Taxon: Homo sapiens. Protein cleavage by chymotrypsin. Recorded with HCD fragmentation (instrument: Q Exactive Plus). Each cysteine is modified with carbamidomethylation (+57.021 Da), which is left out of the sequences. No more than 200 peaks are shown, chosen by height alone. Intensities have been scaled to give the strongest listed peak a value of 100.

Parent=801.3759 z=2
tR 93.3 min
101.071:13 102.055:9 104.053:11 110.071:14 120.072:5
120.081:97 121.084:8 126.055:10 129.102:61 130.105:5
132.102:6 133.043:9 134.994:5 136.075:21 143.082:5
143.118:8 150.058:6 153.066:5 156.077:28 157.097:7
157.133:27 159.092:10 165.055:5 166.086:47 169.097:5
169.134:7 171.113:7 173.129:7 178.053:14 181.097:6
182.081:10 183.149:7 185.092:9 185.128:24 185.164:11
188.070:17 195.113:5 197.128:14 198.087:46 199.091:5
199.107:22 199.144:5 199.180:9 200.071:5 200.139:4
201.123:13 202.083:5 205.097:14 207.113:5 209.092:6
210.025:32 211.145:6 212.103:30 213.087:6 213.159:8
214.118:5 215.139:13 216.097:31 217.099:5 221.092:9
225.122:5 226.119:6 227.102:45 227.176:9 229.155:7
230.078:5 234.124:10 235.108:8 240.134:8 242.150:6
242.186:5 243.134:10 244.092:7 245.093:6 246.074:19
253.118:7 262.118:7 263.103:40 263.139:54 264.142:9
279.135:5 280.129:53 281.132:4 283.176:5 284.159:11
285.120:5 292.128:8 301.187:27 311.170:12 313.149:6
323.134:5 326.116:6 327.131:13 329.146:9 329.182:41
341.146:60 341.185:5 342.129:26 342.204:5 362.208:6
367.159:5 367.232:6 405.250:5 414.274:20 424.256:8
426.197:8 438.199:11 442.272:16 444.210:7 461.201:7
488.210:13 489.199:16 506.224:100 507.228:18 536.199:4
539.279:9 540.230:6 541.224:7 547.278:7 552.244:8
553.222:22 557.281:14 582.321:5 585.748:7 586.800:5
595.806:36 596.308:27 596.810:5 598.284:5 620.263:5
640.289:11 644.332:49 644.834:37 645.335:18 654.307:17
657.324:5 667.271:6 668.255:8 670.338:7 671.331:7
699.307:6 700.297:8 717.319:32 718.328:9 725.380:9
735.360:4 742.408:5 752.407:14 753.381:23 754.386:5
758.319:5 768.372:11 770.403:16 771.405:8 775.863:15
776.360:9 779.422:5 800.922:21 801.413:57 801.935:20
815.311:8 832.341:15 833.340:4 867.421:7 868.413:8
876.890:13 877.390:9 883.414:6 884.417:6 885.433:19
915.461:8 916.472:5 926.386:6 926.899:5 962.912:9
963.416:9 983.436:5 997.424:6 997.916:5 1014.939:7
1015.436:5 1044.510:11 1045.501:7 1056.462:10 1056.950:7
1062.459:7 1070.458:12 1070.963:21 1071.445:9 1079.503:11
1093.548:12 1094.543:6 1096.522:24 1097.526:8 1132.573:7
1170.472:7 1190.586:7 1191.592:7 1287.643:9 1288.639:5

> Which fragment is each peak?
506.224 -> y4 | 120.081 -> Imm-F | 341.146 -> int(NPE) | 280.129 -> y2 | 166.086 -> y1 | 198.087 -> b3-H2O | 329.182 -> b4 | 263.103 -> y2-NH3 | 717.319 -> y6 | 216.097 -> b3 | 301.187 -> a4 | 1096.522 -> b11 | 753.381 -> b8-NH3 | 885.433 -> b9 | 507.228 -> y4 M+1 | 654.307 -> b7-NH3 | 489.199 -> y4-NH3 | 770.403 -> b8 | 832.341 -> y7 | 327.131 -> int(DPN) | 488.210 -> y4-H2O | 311.170 -> b4-H2O | 1079.503 -> b11-NH3 | 438.199 -> int(PNPE) | 102.055 -> Imm-E | 539.279 -> b6-H2O | 718.328 -> y6 M+1 | 329.146 -> int(DNV) | 700.297 -> y6-NH3 | 552.244 -> int(PNPEN) | 424.256 -> b5-H2O | 426.197 -> int(NVDP) | 121.084 -> Imm-F M+1 | 771.405 -> b8 M+1 | 1097.526 -> b11 M+1 | 262.118 -> y2-H2O | 867.421 -> b9-H2O | 671.331 -> b7 | 699.307 -> y6-H2O | 323.134 -> int(NPE-H2O) | 754.386 -> b8-NH3 M+1 | 342.204 -> int(LLD) | 199.091 -> b3-H2O M+1 | 217.099 -> b3 M+1 | 742.408 -> a8 | 620.263 -> y5 | 833.340 -> y7 M+1 | 281.132 -> y2 M+1

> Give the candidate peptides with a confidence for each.
- GSALLDNVDPNPENF 99%

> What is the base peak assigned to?
The signal at m/z 506.224 is annotated y4: the last 4 residues (PENF), charge 1+.

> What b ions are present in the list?
b3, b4, b7, b8, b9 and b11.

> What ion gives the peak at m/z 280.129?
The signal at m/z 280.129 is annotated y2: the last 2 residues (NF), charge 1+.

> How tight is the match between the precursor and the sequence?
The m/z should be 801.3757 in theory, so the error is +0.2 ppm.